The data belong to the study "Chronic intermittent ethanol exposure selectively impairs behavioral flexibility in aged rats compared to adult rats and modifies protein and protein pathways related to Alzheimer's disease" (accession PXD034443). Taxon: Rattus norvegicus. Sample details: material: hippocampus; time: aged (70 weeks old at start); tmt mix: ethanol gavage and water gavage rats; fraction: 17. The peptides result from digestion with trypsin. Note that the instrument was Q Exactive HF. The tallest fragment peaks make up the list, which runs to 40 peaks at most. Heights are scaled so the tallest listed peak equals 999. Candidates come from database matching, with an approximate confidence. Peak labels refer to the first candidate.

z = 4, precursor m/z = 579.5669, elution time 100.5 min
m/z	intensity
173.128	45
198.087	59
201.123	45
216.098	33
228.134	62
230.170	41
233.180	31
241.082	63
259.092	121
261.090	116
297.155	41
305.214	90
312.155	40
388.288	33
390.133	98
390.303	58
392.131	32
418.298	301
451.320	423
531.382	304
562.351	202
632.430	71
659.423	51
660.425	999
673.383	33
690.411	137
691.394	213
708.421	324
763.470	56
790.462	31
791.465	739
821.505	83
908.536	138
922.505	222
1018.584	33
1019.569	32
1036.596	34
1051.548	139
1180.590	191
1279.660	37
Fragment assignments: 451.32 [y1 +K(tmtpro)], 708.42 [y3 +QE], 821.51 [y4 +L], 908.54 [y5 +S], 1036.60 [y6 +Q], 418.30 [b1 +(tmtpro)-L], 531.38 [b2 +L], 660.43 [b3 +E], 791.47 [b4 +M], 922.51 [b5 +M], 1051.55 [b6 +E], 1180.59 [b7 +E], 1279.66 [b8 +V], 562.35 [y2-H2O], 690.41 [y3-H2O], 691.39 [y3-NH3], 1018.58 [y6-H2O], 1019.57 [y6-NH3], 390.30 [a1], 632.43 [a3], 763.47 [a4], 173.13 [int. SL-CO], 198.09 [int. QS-H2O], 201.12 [int. SL], 216.10 [int. QS], 228.13 [int. VQ], 241.08 [int. EE-H2O], 259.09 [int. EE], 261.09 [int. EM], 390.13 [int. MEE], 392.13 [int. EMM], 305.21 [intact tag]
Candidates, best first:
1. (tmtpro)-LLEMMEEVQSLQEK(tmtpro), very high
Molecular formula: C88[13C]14H173N19[15N]4O32S2 | Calculated mass: 2314.2410 Da | Precursor mass error: -1.1 ppm | Explained intensity: 95% | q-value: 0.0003 | Source protein: Myotubularin-related protein 12 (Mtmr12, Q5FVM6) | Residues: 665-678 | Protein's organism: Rattus norvegicus | Observed mass: 2314.238 Da